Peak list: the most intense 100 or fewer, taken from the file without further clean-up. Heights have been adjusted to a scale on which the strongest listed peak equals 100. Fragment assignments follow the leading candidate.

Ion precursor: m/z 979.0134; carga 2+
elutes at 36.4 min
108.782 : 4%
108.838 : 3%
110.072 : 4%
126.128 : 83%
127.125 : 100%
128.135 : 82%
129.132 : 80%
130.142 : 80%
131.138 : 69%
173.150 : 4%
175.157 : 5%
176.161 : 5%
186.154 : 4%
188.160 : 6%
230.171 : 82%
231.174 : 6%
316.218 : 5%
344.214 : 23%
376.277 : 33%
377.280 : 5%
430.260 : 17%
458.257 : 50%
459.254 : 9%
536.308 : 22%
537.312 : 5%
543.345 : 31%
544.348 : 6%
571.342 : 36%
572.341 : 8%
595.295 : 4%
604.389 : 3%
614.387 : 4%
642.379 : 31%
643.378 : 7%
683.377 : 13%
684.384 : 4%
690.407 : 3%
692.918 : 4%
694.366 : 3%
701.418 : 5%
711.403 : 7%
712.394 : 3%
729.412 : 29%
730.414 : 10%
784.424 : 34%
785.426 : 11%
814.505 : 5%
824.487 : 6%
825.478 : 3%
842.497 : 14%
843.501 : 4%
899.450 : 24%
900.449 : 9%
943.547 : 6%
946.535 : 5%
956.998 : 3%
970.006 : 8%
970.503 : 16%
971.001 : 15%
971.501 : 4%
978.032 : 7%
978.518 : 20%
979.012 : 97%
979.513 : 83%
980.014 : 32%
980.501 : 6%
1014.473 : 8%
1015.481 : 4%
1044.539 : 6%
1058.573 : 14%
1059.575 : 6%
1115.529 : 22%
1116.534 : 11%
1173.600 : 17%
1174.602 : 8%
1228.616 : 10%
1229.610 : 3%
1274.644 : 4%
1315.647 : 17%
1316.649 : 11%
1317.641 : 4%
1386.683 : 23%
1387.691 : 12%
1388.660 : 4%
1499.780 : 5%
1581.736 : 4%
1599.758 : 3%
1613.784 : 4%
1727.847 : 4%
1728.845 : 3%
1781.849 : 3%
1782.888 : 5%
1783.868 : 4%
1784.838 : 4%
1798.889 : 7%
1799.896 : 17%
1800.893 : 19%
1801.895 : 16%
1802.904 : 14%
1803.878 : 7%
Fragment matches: reporter (126.128), reporter (127.125), reporter (128.135), reporter (129.132), reporter (130.142), reporter (131.138), whole tag (230.171), whole tag isotope (231.174), a1+ (316.218), b1+ (344.214), y1+ (376.277), y1+ isotope (377.280), a2+ (430.260), b2+ (458.257), y2+ (536.308), y2+ isotope (537.312), a3+ (543.345), a3+ isotope (544.348), b3+ (571.342), b3+ isotope (572.341), a4+ (614.387), b4+ (642.379), b4+ isotope (643.378), y3+ (683.377), y3+ isotope (684.384), a5+ (701.418), b5-H2O+ (711.403), b5+ (729.412), b5+ isotope (730.414), y4+ (784.424), y4+ isotope (785.426), a6+ (814.505), b6-H2O+ (824.487), b6-NH3+ (825.478), b6+ (842.497), b6+ isotope (843.501), y5+ (899.450), y5+ isotope (900.449), b7+ (943.547), parent-H2O++ (970.006), parent-NH3++ (970.503), parent-NH3++ isotope (971.001), parent-NH3++ 2nd isotope (971.501), parent++ (979.012), parent++ isotope (979.513), parent++ 2nd isotope (980.014), y6+ (1014.473), y6+ isotope (1015.481), b8+ (1058.573), b8+ isotope (1059.575), y7+ (1115.529), y7+ isotope (1116.534), b9+ (1173.600), b9+ isotope (1174.602), y8+ (1228.616), y8+ isotope (1229.610), b10+ (1274.644), y9+ (1315.647), y9+ isotope (1316.649), y9+ 2nd isotope (1317.641), y10+ (1386.683), y10+ isotope (1387.691), y11+ (1499.780), b12+ (1581.736)
What it could be:
1) [TMT6plex]-NNIASITDDTFC[Carbamidomethyl]K[TMT6plex] - 99%
Mods: a TMT 6/10/11-plex tag on the N-terminus, carbamidomethylation on C12 and a TMT 6/10/11-plex tag on K13
Molecular formula: C78[13C]8H139N19[15N]2O28S
Precursor mass error: +4.8 ppm
Matched intensity: 87%
Backbone bonds with an ion: 12 of 12
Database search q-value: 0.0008
Source protein: Mimecan (OGN, P20774)
Residues: 244-256
Species: Homo sapiens
Measured neutral mass: 1956.012 Da
Cleavage: one end was not made by the enzyme
Residues the ladder does not order: none

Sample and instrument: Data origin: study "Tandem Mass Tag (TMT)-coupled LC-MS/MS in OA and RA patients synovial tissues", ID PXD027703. The sample was taken from Homo sapiens. Quantitative proteomics comparing synovial tissue from rheumatoid arthritis and osteoarthritis patients undergoing joint replacement. Patient samples were pooled into three groups per disease, TMT-labelled, combined into one multiplex and fractionated by high pH reversed phase; each run is one fraction of the mixed sample. Sample conditions: run type: fraction series; material: synovial tissue; mixed groups: rheumatoid arthritis pools and osteoarthritis pools; extract: high pH reversed-phase peptide fraction. Proteins were cut into peptides with trypsin. The instrument in this experiment was Q Exactive; ions were fragmented by HCD.